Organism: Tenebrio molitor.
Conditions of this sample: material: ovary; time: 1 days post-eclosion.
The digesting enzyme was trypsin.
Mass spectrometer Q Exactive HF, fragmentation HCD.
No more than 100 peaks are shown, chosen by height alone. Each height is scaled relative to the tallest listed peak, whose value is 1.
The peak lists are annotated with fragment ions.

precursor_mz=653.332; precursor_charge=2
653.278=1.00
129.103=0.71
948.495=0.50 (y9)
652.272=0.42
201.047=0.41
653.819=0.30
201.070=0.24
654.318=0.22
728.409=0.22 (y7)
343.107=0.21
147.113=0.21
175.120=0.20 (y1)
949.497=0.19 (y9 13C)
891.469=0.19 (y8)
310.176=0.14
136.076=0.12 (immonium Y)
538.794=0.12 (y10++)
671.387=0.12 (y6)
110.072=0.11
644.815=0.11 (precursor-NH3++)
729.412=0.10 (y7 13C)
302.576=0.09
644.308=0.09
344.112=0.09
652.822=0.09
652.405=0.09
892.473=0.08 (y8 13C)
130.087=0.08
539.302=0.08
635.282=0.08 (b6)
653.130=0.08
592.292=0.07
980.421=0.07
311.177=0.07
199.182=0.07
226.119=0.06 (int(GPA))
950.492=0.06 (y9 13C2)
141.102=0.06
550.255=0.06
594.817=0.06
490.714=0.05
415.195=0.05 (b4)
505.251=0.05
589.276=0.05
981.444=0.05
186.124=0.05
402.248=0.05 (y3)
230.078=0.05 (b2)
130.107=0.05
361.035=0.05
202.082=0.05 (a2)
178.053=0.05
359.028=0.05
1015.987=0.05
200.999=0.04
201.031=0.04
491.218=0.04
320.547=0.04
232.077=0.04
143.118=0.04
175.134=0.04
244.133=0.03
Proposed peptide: NDKGYGPATQVR, 99%
Share of listed intensity explained: 28%
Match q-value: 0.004
Protein: Elongation factor 1-alpha (GEV33_003475, A0A8J6HPS7)
Measured neutral mass: 1304.649 Da